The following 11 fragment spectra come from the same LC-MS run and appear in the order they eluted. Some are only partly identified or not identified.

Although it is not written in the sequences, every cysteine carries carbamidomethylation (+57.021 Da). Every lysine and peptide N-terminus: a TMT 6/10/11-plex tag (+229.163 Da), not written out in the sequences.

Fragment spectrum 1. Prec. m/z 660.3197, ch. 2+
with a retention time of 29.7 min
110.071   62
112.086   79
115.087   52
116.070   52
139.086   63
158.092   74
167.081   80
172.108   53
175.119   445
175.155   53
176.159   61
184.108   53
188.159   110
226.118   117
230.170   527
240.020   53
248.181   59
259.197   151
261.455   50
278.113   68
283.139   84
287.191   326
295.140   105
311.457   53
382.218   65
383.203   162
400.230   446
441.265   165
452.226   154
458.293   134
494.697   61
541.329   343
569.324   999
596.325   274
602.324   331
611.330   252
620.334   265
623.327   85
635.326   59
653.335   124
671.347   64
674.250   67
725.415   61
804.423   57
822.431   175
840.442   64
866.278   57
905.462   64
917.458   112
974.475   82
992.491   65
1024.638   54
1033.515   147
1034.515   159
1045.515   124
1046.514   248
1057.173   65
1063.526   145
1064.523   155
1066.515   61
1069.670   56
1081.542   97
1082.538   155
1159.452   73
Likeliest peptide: GPGQPSS[Phospho]PQR, fairly confident, 95%
Modified residues: phosphorylation on S7; Cleavages seen: 5 of 9; Species: Homo sapiens
Peak annotations:
  175.119 y1
  400.230 y3
  287.191 b1
  441.265 b3
  569.324 b4
  158.092 y1-NH3
  382.218 y3-H2O
  383.203 y3-NH3
  653.335 y6-H3PO4
  822.431 b7-H3PO4
  259.197 a1
  541.329 a4
  611.330 prec-H3PO4^2
  283.139 internal PGQ
  112.086 immonium R-NH3
  230.170 intact tag

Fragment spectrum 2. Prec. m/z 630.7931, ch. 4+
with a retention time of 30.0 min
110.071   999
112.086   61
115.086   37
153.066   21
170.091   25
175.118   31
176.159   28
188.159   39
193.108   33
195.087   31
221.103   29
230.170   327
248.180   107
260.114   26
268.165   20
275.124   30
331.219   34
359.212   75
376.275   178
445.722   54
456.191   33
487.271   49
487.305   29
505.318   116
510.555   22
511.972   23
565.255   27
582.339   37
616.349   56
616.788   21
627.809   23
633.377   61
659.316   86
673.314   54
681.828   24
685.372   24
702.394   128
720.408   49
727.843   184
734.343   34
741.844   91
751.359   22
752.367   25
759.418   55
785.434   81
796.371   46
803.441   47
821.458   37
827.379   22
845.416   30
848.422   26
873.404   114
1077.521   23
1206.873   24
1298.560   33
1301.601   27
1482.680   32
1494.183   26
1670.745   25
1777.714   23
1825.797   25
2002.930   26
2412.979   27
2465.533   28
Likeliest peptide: EQCSRPPTCHHT[Phospho]SQEK, tentative, 60% / EQCSRPPTCHHTS[Phospho]QEK, tentative, 40%
Same sequence; the site is what is uncertain.
Species: Homo sapiens
Peak annotations (top candidate):
  376.275 y1
  505.318 y2
  633.377 y3
  720.408 y4
  359.212 b1
  487.271 b2
  445.722 b5^2
  673.314 b9^2
  1482.680 b10
  741.844 b10^2
  487.305 y2-H2O
  616.349 y3-NH3
  702.394 y4-H2O
  803.441 y5-H3PO4
  873.404 b5-NH3
  331.219 a1
  275.124 internal HH
  456.191 internal PPTC
  110.071 immonium H
  112.086 immonium R-NH3
  230.170 intact tag

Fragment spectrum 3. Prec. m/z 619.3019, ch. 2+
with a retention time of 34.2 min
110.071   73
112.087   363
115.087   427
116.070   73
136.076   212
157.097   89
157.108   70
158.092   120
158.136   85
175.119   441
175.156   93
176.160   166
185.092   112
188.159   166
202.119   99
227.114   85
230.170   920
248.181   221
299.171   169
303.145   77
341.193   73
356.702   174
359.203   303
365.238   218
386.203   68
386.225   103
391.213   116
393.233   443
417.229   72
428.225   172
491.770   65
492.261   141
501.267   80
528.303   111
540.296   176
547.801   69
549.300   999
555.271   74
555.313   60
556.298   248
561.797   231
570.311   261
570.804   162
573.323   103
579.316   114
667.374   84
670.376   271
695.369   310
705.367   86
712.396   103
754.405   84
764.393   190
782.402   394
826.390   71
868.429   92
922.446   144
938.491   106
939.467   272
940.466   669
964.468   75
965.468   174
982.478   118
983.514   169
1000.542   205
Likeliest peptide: YYRS[Phospho]PSR, fairly confident, 85% / YYRSPS[Phospho]R, doubtful, 15%
Same sequence; the site is what is uncertain.
Modified residues: phosphorylation on S4; Cleavages seen: 5 of 6; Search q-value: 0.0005; Species: Homo sapiens
Peak annotations (top candidate):
  175.119 y1
  359.203 y3
  393.233 b1
  556.298 b2
  712.396 b3
  157.108 y1-H2O
  158.092 y1-NH3
  341.193 y3-H2O
  428.225 y4-H3PO4
  695.369 b3-NH3
  391.213 b4-H3PO4^2
  365.238 a1
  528.303 a2
  570.311 prec-H3PO4^2
  112.087 immonium R-NH3
  136.076 immonium Y
  230.170 intact tag

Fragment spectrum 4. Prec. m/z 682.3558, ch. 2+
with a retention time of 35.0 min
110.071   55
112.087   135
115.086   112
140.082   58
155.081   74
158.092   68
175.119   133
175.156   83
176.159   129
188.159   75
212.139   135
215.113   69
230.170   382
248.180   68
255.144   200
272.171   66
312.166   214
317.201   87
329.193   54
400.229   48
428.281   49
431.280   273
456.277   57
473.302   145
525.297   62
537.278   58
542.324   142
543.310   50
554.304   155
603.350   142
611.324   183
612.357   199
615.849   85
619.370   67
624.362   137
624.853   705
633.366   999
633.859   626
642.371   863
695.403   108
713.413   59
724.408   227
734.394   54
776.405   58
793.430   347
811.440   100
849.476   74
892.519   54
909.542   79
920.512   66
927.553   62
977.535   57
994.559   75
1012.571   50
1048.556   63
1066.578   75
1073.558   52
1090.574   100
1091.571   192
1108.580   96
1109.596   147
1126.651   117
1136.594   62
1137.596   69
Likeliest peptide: SRS[Phospho]LGPGAGPR, confident, 99%
Modified residues: phosphorylation on S3; Cleavages seen: 9 of 10; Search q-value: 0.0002; Species: Homo sapiens
Peak annotations:
  175.119 y1
  272.171 y2
  329.193 y3
  400.229 y4
  554.304 y6
  611.324 y7
  724.408 y8
  317.201 b1
  473.302 b2
  158.092 y1-NH3
  255.144 y2-NH3
  312.166 y3-NH3
  537.278 y6-NH3
  793.430 y9-H3PO4
  456.277 b2-NH3
  542.324 b3-H3PO4
  994.559 b9-H3PO4
  633.366 prec-H3PO4^2
  112.087 immonium R-NH3
  230.170 intact tag

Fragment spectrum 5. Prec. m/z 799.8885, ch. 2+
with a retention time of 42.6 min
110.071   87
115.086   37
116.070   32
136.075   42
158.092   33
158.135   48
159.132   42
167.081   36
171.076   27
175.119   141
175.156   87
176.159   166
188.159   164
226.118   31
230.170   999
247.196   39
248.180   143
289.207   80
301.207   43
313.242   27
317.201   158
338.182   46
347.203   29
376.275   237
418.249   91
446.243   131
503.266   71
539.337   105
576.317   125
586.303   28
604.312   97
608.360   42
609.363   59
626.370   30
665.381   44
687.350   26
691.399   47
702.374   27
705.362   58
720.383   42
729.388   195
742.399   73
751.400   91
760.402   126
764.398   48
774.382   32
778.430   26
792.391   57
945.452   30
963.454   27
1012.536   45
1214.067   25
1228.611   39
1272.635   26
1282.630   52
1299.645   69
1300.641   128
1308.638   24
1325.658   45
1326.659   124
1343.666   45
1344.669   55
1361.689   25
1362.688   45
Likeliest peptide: SEGTTST[Phospho]SYK, tentative, 55% / SEGTTSTS[Phospho]YK, doubtful, 35% / SEGTTS[Phospho]TSYK, doubtful, 10%
Same sequence; the site is what is uncertain.
Species: Homo sapiens
Peak annotations (top candidate):
  376.275 y1
  539.337 y2
  626.370 y3
  317.201 b1
  446.243 b2
  503.266 b3
  604.312 b4
  705.362 b5
  792.391 b6
  608.360 y3-H2O
  586.303 b4-H2O
  687.350 b5-H2O
  774.382 b6-H2O
  289.207 a1
  418.249 a2
  576.317 a4
  764.398 a6
  136.075 immonium Y
  230.170 intact tag

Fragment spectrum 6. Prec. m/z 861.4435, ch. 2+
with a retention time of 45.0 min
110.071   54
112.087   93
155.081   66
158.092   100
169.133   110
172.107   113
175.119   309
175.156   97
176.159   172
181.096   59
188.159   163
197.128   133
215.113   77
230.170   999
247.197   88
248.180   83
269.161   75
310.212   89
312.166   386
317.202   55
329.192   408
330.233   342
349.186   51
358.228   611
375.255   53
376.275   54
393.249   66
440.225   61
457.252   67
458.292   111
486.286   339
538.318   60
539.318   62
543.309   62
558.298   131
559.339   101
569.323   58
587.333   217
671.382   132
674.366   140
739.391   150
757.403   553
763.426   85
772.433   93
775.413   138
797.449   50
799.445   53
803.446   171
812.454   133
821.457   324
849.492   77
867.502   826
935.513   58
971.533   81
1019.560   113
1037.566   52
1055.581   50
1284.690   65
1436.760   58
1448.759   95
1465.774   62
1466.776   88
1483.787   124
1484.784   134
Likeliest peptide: QQTST[Phospho]PVLTQPGR, confident, 98%
Modified residues: phosphorylation on T5; Cleavages seen: 10 of 12; Species: Homo sapiens
Peak annotations:
  175.119 y1
  329.192 y3
  457.252 y4
  558.298 y5
  671.382 y6
  867.502 y8
  358.228 b1
  486.286 b2
  587.333 b3
  674.366 b4
  158.092 y1-NH3
  215.113 y2-NH3
  312.166 y3-NH3
  440.225 y4-NH3
  849.492 y8-H2O
  1037.566 y10-H3PO4
  569.323 b3-H2O
  757.403 b5-H3PO4
  330.233 a1
  458.292 a2
  559.339 a3
  812.454 prec-H3PO4^2
  155.081 internal PG
  169.133 internal PV-CO
  197.128 internal PV
  310.212 internal PVL
  539.318 internal PVLTQ
  112.087 immonium R-NH3
  230.170 intact tag

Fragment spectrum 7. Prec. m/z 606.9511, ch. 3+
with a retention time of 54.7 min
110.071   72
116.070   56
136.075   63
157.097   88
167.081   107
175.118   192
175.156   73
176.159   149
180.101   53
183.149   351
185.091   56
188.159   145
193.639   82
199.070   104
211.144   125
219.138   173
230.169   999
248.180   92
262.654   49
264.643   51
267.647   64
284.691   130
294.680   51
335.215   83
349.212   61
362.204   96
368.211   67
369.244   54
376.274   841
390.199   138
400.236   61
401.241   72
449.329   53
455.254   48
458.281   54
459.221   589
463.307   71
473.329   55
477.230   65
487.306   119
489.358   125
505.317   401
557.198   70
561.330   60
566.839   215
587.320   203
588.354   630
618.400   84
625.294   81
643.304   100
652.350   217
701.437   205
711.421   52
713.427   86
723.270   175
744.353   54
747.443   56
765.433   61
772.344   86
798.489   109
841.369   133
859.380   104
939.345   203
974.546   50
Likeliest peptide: CS[Phospho]PSESPLM[Oxidation]EK, confident, 98%
Modified residues: phosphorylation on S2 and oxidation on M9; Cleavages seen: 6 of 10; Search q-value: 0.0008; Species: Homo sapiens
Peak annotations:
  376.274 y1
  505.317 y2
  652.350 y3
  765.433 y4
  390.199 b1
  557.198 b2
  487.306 y2-H2O
  588.354 y3-CH4SO
  701.437 y4-CH4SO
  798.489 y5-CH4SO
  459.221 b2-H3PO4
  643.304 b4-H3PO4
  723.270 b4-H2O
  772.344 b5-H3PO4
  859.380 b6-H3PO4
  939.345 b6-H2O
  362.204 a1
  230.169 intact tag

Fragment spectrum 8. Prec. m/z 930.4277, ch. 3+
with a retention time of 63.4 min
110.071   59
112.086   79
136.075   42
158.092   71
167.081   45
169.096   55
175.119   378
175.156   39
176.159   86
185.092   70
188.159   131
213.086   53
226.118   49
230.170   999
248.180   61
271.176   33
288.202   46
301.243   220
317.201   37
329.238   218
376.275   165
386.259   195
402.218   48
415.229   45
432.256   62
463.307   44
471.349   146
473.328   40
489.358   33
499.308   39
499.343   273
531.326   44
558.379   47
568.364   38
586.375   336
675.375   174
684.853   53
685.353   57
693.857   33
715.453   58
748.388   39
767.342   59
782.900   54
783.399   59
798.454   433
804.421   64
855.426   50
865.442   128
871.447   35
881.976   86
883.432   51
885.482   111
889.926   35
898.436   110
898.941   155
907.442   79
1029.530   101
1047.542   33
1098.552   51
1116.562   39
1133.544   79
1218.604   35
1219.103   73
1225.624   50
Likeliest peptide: VGLSPDSPAGDRNS[Phospho]VGS[Phospho]EGSVGSIR, leaning, 70% / VGLSPDS[Phospho]PAGDRNSVGS[Phospho]EGSVGSIR, doubtful, 25%
Same sequence; the site is what is uncertain.
Species: Homo sapiens
Peak annotations (top candidate):
  175.119 y1
  288.202 y2
  432.256 y4
  531.326 y5
  675.375 y7
  804.421 y8
  329.238 b1
  386.259 b2
  499.343 b3
  586.375 b4
  798.454 b6
  885.482 b7
  1225.624 b11
  748.388 b13^2
  158.092 y1-NH3
  271.176 y2-NH3
  415.229 y4-NH3
  1029.530 y11-H3PO4
  568.364 b4-H2O
  782.900 b14-H3PO4^2
  301.243 a1
  471.349 a3
  558.379 a4
  167.081 internal SP-H2O
  169.096 internal PA
  185.092 internal SP
  213.086 internal PD
  226.118 internal PAG
  112.086 immonium R-NH3
  230.170 intact tag
  783.399 b14-H3PO4^2 M+1

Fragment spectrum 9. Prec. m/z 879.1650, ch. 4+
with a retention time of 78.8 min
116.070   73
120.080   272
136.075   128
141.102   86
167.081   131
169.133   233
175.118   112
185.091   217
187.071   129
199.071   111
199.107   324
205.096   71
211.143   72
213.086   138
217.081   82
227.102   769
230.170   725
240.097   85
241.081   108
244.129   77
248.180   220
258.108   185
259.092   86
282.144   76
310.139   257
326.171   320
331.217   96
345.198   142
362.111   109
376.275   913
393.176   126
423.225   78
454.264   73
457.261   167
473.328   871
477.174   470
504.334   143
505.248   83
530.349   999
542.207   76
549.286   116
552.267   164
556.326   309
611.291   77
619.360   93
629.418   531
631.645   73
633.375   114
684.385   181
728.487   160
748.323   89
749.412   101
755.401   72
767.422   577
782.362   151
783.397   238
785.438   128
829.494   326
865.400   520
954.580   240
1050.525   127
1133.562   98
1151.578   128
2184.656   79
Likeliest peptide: TGS[Phospho]VQT[Phospho]PPDLESSEEVDAAEGAPEVVGPK, tentative, 60% / TGS[Phospho]VQTPPDLES[Phospho]SEEVDAAEGAPEVVGPK, doubtful, 15% / TGS[Phospho]VQTPPDLESS[Phospho]EEVDAAEGAPEVVGPK, doubtful, 15%
Same sequence; the site is what is uncertain.
Species: Homo sapiens
Peak annotations (top candidate):
  376.275 y1
  473.328 y2
  530.349 y3
  629.418 y4
  728.487 y5
  954.580 y7
  331.217 b1
  782.362 b5
  457.261 b3-H3PO4
  556.326 b4-H3PO4
  684.385 b5-H3PO4
  865.400 b6-H3PO4
  258.108 internal DAA
  310.139 internal PPD
  326.171 internal PDL
  423.225 internal PPDL
  552.267 internal PPDLE
  230.170 intact tag

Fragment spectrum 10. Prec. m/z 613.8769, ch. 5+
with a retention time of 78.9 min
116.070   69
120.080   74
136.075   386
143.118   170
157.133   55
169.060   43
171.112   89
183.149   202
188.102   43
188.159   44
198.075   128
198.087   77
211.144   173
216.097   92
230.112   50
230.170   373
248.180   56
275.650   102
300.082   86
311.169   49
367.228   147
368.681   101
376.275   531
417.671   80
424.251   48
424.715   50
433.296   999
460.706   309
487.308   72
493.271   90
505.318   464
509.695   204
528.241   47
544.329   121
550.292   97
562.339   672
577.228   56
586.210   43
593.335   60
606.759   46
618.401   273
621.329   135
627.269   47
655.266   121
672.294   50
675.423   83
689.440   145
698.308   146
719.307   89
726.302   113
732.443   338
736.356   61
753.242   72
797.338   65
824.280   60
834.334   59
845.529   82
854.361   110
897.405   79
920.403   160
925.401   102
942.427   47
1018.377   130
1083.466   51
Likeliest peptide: HGS[Phospho]GADS[Phospho]DYENTQSGDPLLGLEGK, fairly confident, 95%
Modified residues: phosphorylation on S3 and phosphorylation on S7; Cleavages seen: 10 of 23; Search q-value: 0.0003; Species: Homo sapiens
Peak annotations:
  376.275 y1
  433.296 y2
  562.339 y3
  675.423 y4
  732.443 y5
  845.529 y6
  367.228 b1
  424.251 b2
  719.307 b5
  834.334 b6
  417.671 b6^2
  544.329 y3-H2O
  493.271 b3-H3PO4
  550.292 b4-H3PO4
  275.650 b4-H3PO4^2
  621.329 b5-H3PO4
  311.169 b5-H3PO4^2
  736.356 b6-H3PO4
  368.681 b6-H3PO4^2
  1018.377 b8-H3PO4
  509.695 b8-H3PO4^2
  753.242 b11-NH3^2
  143.118 internal LG-CO
  171.112 internal LG
  183.149 internal PL-CO
  188.102 internal NT-CO
  198.087 internal NT-H2O
  211.144 internal PL
  216.097 internal NT
  230.112 internal TQ
  136.075 immonium Y
  230.170 intact tag

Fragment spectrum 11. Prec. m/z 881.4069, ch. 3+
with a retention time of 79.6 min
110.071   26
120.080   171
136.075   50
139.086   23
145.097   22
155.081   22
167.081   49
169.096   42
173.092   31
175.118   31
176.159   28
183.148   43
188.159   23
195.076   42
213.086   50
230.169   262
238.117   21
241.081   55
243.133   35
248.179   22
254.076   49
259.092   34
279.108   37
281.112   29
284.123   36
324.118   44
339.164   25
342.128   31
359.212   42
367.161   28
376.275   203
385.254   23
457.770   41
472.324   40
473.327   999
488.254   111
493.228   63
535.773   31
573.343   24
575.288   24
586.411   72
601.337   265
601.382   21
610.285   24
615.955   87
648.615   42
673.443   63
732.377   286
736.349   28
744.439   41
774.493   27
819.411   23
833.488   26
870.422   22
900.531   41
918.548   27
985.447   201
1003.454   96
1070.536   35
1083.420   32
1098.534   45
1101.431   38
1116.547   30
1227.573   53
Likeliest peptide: EELMSS[Phospho]DLEET[Phospho]AGSTSIPK, tentative, 50% / EELMSS[Phospho]DLEETAGS[Phospho]TSIPK, doubtful, 35% / EELMS[Phospho]SDLEET[Phospho]AGSTSIPK, doubtful, 5%
Same sequence; the site is what is uncertain.
Species: Homo sapiens
Peak annotations (top candidate):
  376.275 y1
  473.327 y2
  586.411 y3
  673.443 y4
  774.493 y5
  918.548 y7
  359.212 b1
  488.254 b2
  601.337 b3
  732.377 b4
  819.411 b5
  1101.431 b7
  900.531 y7-H2O
  1003.454 b7-H3PO4
  1083.420 b7-H2O
  1116.547 b8-H3PO4
  573.343 a3
  241.081 internal EE-H2O
  243.133 internal EL
  259.092 internal EE
  230.169 intact tag

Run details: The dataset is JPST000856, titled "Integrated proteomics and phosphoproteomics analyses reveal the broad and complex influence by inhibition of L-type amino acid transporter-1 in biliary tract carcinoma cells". Taxon: Homo sapiens. Proteins were cut into peptides with trypsin. Instrument: Q Exactive.